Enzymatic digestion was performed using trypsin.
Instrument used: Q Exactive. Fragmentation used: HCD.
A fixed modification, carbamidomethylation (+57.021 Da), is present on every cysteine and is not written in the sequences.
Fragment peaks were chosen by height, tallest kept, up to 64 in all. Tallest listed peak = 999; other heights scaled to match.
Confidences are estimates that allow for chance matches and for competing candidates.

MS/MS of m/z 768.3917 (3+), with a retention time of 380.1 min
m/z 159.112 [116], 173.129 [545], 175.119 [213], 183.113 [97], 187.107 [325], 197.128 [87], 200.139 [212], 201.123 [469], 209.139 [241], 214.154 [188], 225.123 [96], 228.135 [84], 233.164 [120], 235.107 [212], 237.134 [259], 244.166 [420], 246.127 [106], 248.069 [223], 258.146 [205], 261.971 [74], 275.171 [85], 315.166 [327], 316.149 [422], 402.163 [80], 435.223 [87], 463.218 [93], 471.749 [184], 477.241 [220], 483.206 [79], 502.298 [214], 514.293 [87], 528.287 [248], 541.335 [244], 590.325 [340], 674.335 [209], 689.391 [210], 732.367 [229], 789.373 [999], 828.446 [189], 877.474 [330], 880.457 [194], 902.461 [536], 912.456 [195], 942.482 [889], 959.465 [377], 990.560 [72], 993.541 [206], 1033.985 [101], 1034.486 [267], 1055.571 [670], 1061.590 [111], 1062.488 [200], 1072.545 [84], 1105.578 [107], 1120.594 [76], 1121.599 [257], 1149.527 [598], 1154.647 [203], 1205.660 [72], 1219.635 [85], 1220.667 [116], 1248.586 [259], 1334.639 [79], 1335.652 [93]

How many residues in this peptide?
Residues: 21.

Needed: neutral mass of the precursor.
By the relation M = (m/z − 1.00728) × 3, M is 2302.153 Da.

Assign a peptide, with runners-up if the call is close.
KGELISAENIVSCIGDDNLQK (almost certain)

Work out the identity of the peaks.
* 159.11 = int VS-28
* 173.13 = int IS-28
* 183.11 = int IS-18
* 187.11 = int VS
* 200.14 = int NI-28
* 201.12 = int IS
* 228.14 = int NI
* 248.07 = int SC
* 258.15 = y2-17
* 275.17 = y2
* 315.17 = b3
* 402.16 = int SAEN
* 471.75 = b9^2+
* 502.30 = y4
* 528.29 = b10^2+
* 541.34 = b5
* 789.37 = y7
* 828.45 = b8
* 902.46 = y8
* 942.48 = b9
* 1055.57 = b10
* 1062.49 = y9
* 1149.53 = y10
* 1154.65 = b11
* 1248.59 = y11